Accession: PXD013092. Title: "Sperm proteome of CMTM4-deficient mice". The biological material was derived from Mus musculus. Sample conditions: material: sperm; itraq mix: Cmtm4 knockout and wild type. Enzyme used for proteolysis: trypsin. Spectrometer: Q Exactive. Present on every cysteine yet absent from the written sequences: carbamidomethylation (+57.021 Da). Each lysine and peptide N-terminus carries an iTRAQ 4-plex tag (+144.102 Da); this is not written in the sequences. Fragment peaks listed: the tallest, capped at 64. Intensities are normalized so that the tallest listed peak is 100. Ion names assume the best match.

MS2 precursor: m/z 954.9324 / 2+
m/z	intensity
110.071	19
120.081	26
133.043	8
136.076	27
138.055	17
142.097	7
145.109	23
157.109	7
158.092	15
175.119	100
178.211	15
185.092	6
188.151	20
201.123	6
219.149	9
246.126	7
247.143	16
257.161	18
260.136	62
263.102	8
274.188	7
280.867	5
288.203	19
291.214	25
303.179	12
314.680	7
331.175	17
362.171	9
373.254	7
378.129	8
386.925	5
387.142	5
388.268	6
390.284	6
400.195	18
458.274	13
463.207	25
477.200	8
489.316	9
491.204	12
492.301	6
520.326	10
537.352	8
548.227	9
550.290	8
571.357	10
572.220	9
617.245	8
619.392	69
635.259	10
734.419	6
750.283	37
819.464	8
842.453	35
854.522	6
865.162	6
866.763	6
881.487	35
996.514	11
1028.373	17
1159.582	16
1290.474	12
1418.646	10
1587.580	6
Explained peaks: y1 +R = 175.119 | y2 +V = 274.188 | y3 +V = 373.254 | y4 +F = 520.326 | y5 +V = 619.392 | y6 +D = 734.419 | y7 +F = 881.487 | y8 +D = 996.514 | y9 +Y = 1159.582 | y12 +GSD = 1418.646 | b1 +N[Deamidated] = 260.136 | b2 +A = 331.175 | b3 +C = 491.204 | b4 +G = 548.227 | b5 +S = 635.259 | b6 +D = 750.283 | b8 +YD = 1028.373 | b10 +FD = 1290.474 | y1-18 = 157.109 | y1-17 = 158.092 | y2-17 = 257.161 | b5-18 = 617.245 | a2 = 303.179 | a3 = 463.207 | int(VF-28) = 219.149 | int(VF) = 247.143 | int(DF) = 263.102 | int(FDV) = 362.171 | int(DFD) = 378.129 | int(DFDV) = 477.200 | F immonium = 120.081 | C(cam) immonium = 133.043 | Y immonium = 136.076 | cleaved tag = 145.109
Candidates, best first:
#1 N[Deamidated]ACGSDYDFDVFVVR: confident, 99%
PTMs: deamidation on N1 | Molecular formula: C81[13C]3H121N20[15N]O28S | Monoisotopic mass: 1907.8482 Da | Matched intensity: 67% | Bonds covered: 14 of 14 | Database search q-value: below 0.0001 | Taxon: Mus musculus | Order taken from the database: none